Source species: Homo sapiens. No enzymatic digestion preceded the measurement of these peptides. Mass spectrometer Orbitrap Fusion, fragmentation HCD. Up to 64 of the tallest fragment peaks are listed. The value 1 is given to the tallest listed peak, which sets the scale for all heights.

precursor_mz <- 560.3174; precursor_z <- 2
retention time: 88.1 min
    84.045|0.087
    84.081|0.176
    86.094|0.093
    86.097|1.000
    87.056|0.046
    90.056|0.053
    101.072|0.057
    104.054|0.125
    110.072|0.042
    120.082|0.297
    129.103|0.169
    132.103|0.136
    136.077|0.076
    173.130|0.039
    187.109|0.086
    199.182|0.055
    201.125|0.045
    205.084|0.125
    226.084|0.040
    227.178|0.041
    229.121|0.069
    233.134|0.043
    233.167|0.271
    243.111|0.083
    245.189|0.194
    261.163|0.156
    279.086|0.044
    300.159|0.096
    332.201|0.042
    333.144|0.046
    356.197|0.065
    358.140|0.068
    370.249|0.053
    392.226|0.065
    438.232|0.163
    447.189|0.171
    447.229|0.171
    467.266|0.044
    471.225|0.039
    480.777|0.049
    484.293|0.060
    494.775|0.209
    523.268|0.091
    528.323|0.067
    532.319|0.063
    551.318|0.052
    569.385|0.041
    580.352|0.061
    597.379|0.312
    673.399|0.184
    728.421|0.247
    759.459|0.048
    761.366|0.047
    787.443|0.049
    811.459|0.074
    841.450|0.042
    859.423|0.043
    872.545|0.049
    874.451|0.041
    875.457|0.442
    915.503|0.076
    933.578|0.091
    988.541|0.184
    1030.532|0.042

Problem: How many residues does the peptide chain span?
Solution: The peptide has 9 residues.

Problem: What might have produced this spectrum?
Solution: KLQNIMM[Oxidation]LL [99%]

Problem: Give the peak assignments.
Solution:
84.045,imm. Q-NH3
84.081,imm. K-NH3
86.097,imm. L/I
87.056,imm. N
101.072,imm. Q
104.054,imm. M
132.103,y1+
227.178,y2-H2O+
243.111,int QN
245.189,y2+
279.086,int MM[Oxidation]
356.197,b6-NH3++
370.249,b3+
392.226,y3+
438.232,b7++
467.266,b4-NH3+
484.293,b4+
494.775,b8++
523.268,y4+
528.323,parent-CH4SO++
551.318,parent-H2O++
569.385,a5+
580.352,b5-NH3+
597.379,b5+
728.421,b6+
811.459,b7-CH4SO+
875.457,b7+
988.541,b8+
Probable co-eluting peptide: FIADILNQDA/2 at m/z 560.29, with y1+ 90.056, y2+ 205.084, b2+ 261.163, b3+ 332.201, y3+ 333.144, y4+ 447.189, b4+ 447.229, b6+ 673.399, b7+ 787.443, y8+ 859.423, b8+ 915.503, b9+ 1030.532